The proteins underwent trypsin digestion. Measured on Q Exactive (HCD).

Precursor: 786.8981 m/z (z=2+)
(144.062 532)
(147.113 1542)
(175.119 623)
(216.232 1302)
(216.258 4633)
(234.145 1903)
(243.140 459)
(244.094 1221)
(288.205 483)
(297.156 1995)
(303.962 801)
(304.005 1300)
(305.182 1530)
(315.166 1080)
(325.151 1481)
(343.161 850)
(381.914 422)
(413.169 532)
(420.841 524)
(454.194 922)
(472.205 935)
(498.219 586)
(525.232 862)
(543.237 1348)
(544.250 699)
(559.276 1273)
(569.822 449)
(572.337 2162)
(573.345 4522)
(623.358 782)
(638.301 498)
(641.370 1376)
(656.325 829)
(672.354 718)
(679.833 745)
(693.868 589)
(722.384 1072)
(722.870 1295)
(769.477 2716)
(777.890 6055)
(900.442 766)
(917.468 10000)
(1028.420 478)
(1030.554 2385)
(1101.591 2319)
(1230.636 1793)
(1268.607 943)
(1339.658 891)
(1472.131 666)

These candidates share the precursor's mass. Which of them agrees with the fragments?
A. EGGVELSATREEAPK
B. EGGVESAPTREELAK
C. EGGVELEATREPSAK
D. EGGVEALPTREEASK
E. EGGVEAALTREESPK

EGGVEALPTREEASK, labeled D. The number of matched b and y ions is 8 for A, 8 for B, 10 for C, 16 for D and 10 for E.

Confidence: very high
Fragment annotation: 147.113 = y(1)+, 234.145 = y(2)+, 305.182 = y(3)+, 917.468 = y(8)+, 1030.554 = y(9)+, 1101.591 = y(10)+, 1230.636 = y(11)+, 693.868 = y(13)++, 722.384 = y(14)++, 244.094 = b(3)+, 343.161 = b(4)+, 472.205 = b(5)+, 543.237 = b(6)+, 656.325 = b(7)+, 1268.607 = b(12)+, 1339.658 = b(13)+, 900.442 = y(8)-NH3+, 325.151 = b(4)-H2O+, 454.194 = b(5)-H2O+, 525.232 = b(6)-H2O+, 315.166 = a(4)+, 777.890 = prec-H2O++